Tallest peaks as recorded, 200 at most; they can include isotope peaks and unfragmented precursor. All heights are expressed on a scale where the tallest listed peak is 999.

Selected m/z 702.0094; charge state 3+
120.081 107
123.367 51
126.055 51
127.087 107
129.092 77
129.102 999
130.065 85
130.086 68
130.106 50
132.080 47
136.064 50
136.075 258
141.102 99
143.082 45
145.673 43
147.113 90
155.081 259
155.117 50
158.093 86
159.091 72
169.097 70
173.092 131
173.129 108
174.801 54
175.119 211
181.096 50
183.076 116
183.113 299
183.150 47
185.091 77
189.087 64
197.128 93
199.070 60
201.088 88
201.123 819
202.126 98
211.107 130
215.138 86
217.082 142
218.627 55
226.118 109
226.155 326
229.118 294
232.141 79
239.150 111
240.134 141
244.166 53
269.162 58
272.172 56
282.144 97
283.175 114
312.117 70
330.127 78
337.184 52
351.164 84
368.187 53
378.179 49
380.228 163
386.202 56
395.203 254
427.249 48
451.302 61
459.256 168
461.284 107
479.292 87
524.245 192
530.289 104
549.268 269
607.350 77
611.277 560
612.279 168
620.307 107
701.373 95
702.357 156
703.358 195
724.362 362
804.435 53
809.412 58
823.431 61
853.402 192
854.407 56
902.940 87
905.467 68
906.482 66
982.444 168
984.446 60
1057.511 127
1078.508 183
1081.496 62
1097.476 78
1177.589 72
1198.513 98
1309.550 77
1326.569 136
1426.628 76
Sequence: EVAPGPKVQTDEELSEYGR (high, 99%)
Mods: none | Calculated mass: 2103.0120 Da | Mass error: -2.7 ppm | Share of listed intensity explained: 40% | Bonds covered: 13 of 18 | Observed mass: 2103.006 Da
Peak identities:
136.075,imm. Y
158.093,y1-NH3
175.119,y1
201.123,a2
202.126,a2 13C
211.107,b2-H2O
226.118,int(APG)
229.118,b2
232.141,y2
282.144,b3-H2O
283.175,int(GPK)
378.179,y3-NH3
380.228,int(PGPK)
395.203,y3
524.245,y4
611.277,y5
612.279,y5 13C
724.362,y6
853.402,y7
854.407,y7 13C
902.940,y16^2
982.444,y8
1097.476,y9
1198.513,y10
1309.550,y11-NH3
1326.569,y11

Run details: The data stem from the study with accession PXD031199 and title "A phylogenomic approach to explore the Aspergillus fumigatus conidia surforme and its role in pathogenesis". Experimental condition: material: conidial surface peptides (trypsin shaving); medium: potato dextrose agar. Digestion of the proteins employed trypsin. For these measurements the instrument was Q Exactive HF.